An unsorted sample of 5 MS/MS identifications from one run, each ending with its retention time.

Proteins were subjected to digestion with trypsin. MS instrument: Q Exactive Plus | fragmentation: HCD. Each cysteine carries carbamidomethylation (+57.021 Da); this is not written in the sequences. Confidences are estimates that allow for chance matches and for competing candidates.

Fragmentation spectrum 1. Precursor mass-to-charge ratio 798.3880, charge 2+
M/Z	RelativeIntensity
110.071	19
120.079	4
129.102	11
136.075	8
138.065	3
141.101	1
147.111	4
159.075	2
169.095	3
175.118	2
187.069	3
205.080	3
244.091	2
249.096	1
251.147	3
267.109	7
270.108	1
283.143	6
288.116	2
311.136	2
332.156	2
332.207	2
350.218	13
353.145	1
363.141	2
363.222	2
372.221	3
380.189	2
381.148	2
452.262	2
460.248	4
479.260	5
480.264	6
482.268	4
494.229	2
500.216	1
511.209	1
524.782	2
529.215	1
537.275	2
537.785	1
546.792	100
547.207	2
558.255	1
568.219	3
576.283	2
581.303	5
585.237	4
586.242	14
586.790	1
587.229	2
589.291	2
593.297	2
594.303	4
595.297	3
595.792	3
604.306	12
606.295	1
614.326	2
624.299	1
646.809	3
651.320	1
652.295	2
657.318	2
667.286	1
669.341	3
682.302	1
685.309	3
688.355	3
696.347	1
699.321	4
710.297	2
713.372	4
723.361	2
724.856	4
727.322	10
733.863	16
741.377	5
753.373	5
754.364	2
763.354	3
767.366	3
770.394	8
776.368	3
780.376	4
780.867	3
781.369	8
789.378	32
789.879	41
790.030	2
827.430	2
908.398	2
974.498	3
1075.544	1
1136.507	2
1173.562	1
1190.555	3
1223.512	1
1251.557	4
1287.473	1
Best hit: EGTTN(+0.98)TFRVERVGE
Match probability: 99%
Could also be: none close
Assigned peaks:
- y_9++, 546.792
- precursor-NH3++, 789.879
- precursor-H2O++, 789.378
- y_13++, 733.863
- y_10++, 604.306
- y_4+, 460.248
- imm F, 120.079
- b_13++, 724.856
- y_6+, 688.355
- y_2+, 205.080
- y_10-NH3++, 595.792
- y_8-NH3+, 974.498
- y_10-H2O++, 595.297
- b_11++, 646.809
- y_10-NH3+, 1190.555
- b_2+, 187.069
- y_5+, 589.291
- b_3+, 288.116
- a_2+, 159.075
- b_8+, 908.398
- y_7-NH3+, 827.430
- b_10+, 1136.507
- b_6-H2O+, 587.229
- y_9-NH3+, 1075.544
- b_3-H2O+, 270.108
- b_12++, 696.347
- y_9-H2O++, 537.785
RT: 50.7 min

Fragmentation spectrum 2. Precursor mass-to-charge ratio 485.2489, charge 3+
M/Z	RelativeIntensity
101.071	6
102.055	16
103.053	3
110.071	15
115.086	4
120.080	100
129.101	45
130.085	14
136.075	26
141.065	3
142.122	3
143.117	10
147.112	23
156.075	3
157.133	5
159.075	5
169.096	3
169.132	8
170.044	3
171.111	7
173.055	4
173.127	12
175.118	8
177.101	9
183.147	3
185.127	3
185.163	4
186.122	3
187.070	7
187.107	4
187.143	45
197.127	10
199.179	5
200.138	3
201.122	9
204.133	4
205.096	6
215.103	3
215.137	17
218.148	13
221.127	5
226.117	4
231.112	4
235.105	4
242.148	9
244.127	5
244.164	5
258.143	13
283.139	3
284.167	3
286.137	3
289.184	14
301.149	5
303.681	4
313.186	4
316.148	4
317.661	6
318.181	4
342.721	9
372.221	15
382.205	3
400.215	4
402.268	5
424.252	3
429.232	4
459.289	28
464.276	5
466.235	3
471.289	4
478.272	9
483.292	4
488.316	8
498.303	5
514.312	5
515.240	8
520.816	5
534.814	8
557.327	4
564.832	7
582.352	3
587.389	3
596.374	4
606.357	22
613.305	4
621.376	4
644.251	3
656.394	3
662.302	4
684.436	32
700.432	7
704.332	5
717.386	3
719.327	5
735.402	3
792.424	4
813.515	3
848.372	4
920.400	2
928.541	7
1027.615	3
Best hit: GN(+0.98)KVDFGEFGLAAK
Match probability: 98%
Could also be: none close
Assigned peaks:
- imm F, 120.080
- y_1-H2O+, 129.101
- y_5+, 459.289
- y_1+, 147.112
- y_6+, 606.357
- imm E, 102.055
- a_4+, 372.221
- y_1-NH3+, 130.085
- y_3+, 289.184
- y_2+, 218.148
- y_2-NH3+, 201.122
- GLA internal, 242.148
- b_5+, 515.240
- y_4+, 402.268
- b_7+, 719.327
- b_3+, 301.149
- b_8+, 848.372
- b_2+, 173.055
- FGL internal, 318.181
- b_6+, 662.302
- y_6++, 303.681
- GLAA internal, 313.186
- b_4+, 400.215
- y_8+, 792.424
- y_13+++, 466.235
- y_7+, 735.402
- b_3-H2O+, 283.139
- y_2-H2O+, 200.138
- y_7-H2O+, 717.386
- b_4-H2O+, 382.205
RT: 86.9 min

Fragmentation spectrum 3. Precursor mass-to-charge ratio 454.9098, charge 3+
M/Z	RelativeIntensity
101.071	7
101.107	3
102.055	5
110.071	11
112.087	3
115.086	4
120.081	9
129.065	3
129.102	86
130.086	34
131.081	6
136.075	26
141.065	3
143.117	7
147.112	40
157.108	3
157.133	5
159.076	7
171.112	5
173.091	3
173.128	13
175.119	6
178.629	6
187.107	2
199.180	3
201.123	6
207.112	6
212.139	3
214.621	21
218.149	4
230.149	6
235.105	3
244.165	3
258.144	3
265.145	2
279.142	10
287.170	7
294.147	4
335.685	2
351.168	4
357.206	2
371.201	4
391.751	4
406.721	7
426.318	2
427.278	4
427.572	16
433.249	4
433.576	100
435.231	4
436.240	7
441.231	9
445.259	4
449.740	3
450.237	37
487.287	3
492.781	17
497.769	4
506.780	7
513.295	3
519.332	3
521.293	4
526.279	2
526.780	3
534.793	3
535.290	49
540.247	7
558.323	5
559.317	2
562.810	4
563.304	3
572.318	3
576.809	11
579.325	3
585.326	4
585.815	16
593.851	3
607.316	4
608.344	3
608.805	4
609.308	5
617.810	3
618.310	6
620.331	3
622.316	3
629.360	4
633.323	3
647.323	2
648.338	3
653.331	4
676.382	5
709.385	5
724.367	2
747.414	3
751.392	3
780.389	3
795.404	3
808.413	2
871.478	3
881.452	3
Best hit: RRN(+0.98)ELAASIGM(+15.99)K
Match probability: 99%
Could also be: none close
Assigned peaks:
- precursor-CH4SO+++, 433.576
- y_1-H2O+, 129.102
- b_10++, 535.290
- y_1+, 147.112
- b_8++, 450.237
- y_1-NH3+, 130.086
- b_3++, 214.621
- b_4++, 279.142
- b_8-H2O++, 441.231
- b_7++, 406.721
- y_3-CH4SO+, 287.170
- b_9++, 506.780
- b_4-NH3+, 540.247
- y_2-CH4SO+, 230.149
- b_11++ 13C, 609.308
- imm E, 102.055
- y_6-CH4SO+, 558.323
- b_11++, 608.805
- b_6++, 371.201
- b_5-NH3+, 653.331
- b_9-H2O++, 497.769
- y_7-CH4SO+, 629.360
- y_2+, 294.147
- y_3+, 351.168
- imm K, 101.107
- imm R-NH3, 112.087
- b_8-H2O+, 881.452
- b_7-NH3+, 795.404
- SIG internal, 258.144
- b_2++, 157.108
- y_5-CH4SO+, 487.287
- b_10-NH3++, 526.780
- y_6+, 622.316
- b_5++, 335.685
- b_6-NH3+, 724.367
- b_10-H2O++, 526.279
RT: 28.3 min

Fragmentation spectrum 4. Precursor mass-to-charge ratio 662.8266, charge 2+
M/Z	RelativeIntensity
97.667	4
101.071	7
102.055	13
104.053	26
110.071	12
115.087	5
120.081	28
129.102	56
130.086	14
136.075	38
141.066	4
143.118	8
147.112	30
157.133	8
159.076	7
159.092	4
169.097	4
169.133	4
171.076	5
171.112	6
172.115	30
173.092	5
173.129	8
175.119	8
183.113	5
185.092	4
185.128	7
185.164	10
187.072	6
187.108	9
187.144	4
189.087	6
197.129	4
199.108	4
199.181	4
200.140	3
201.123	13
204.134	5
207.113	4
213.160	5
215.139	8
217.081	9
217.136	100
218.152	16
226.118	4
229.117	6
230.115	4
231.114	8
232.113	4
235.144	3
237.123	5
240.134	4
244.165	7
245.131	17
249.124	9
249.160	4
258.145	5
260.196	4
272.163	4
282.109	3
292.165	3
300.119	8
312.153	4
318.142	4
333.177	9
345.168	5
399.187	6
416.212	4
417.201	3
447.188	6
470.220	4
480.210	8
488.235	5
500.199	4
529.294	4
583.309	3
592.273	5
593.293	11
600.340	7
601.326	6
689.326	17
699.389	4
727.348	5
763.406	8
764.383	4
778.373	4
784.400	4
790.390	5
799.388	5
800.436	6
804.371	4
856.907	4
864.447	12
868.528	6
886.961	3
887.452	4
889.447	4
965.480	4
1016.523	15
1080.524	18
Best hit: MLDTTVALM(+15.99)N(+0.98)AK
Match probability: 99%
Could also be: none close
Assigned peaks:
- a_2+, 217.136
- y_1-H2O+, 129.102
- y_1+, 147.112
- imm M, 104.053
- y_10+, 1080.524
- b_2+, 245.131
- y_2+, 218.152
- y_10-CH4SO+, 1016.523
- y_1-NH3+, 130.086
- y_2-NH3+, 201.123
- y_8+, 864.447
- y_5+, 593.293
- y_3+, 333.177
- y_7+, 763.406
- y_4+, 480.210
- ALM(+15.99)N(+0.98) internal, 447.188
- y_5-CH4SO+, 529.294
- y_4-CH4SO+, 416.212
- y_9+, 965.480
- y_2-H2O+, 200.140
RT: 65.7 min

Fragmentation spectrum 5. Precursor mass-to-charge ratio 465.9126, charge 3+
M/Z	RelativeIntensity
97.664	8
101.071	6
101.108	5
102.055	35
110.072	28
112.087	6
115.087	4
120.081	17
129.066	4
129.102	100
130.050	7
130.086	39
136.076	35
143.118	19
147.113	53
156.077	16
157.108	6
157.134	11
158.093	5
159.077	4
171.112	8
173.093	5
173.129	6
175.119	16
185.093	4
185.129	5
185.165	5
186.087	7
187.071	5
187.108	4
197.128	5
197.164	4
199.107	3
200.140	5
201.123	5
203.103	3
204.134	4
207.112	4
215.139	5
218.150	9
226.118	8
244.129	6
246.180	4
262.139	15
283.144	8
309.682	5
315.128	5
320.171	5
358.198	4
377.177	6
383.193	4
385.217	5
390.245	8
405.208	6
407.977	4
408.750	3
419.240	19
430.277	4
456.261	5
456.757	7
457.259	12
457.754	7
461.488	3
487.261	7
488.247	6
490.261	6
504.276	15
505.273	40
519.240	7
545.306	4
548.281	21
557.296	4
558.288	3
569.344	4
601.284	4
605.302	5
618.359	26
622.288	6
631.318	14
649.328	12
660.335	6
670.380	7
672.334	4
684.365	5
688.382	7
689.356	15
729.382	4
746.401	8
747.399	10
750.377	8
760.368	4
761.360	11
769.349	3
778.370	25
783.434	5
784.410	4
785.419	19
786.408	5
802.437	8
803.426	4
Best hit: RYVETEIN(+0.98)RSK
Match probability: 99%
Could also be: none close
Assigned peaks:
- y_1-H2O+, 129.102
- y_1+, 147.113
- y_4+, 505.273
- y_1-NH3+, 130.086
- imm E, 102.055
- imm Y, 136.076
- y_5+, 618.359
- b_6+, 778.370
- b_4+, 548.281
- b_3+, 419.240
- b_5-H2O+, 631.318
- b_5+, 649.328
- y_6+, 747.399
- y_3+, 390.245
- a_6+, 750.377
- y_4-H2O+, 487.261
- y_4-NH3+, 488.247
- imm R-NH3, 112.087
- IN(+0.98)R internal, 385.217
- y_5++, 309.682
- imm K, 101.108
- b_2+, 320.171
- y_6-H2O+, 729.382
- b_6-H2O+, 760.368
RT: 23.0 min